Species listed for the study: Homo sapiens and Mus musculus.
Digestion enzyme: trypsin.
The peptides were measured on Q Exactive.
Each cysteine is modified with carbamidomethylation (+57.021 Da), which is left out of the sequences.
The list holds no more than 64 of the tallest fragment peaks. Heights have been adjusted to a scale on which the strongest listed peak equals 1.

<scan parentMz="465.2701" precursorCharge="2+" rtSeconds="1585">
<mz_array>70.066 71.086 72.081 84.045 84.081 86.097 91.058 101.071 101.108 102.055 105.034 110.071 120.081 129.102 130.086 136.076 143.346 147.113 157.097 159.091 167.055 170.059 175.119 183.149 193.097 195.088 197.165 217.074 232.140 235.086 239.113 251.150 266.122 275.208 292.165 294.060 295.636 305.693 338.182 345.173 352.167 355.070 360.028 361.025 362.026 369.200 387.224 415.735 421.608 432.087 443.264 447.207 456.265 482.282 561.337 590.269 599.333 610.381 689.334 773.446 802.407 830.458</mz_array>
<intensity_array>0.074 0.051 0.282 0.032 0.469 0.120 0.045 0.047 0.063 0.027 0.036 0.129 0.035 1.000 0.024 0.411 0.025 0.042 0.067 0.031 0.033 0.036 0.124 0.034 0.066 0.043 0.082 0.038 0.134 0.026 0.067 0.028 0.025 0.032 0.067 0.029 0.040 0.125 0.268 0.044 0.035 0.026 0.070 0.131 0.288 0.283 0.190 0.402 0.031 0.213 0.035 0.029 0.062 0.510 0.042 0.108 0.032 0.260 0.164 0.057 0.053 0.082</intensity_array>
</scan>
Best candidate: VGYKLHGR
Certainty: very strong
Mods: none
Formula: C42H68N14O10
Calculated monoisotopic mass: 928.5243 Da
Explained intensity: 66%
Backbone bonds with an ion: 7 of 7
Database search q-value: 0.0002
Neutral mass: 928.526 Da
Stretches of unproven order: none
Peak assignments: y1 +R (175.119); y2 +G (232.140); y3 +H (369.200); y4 +L (482.282); y5 +K (610.381); y5 2+ (305.693); y6 +Y (773.446); y6 2+ (387.224); y7 +G (830.458); y7 2+ (415.735); b2 +VG (157.097); b5 +YKL (561.337); a2 (129.102); a3 (292.165); prec-H2O 2+ (456.265); internal-HG (195.088); internal-LH (251.150); imm(V) (72.081); imm(K-NH3) (84.081); imm(L/I) (86.097); imm(K) (101.108); imm(H) (110.071); imm(Y) (136.076)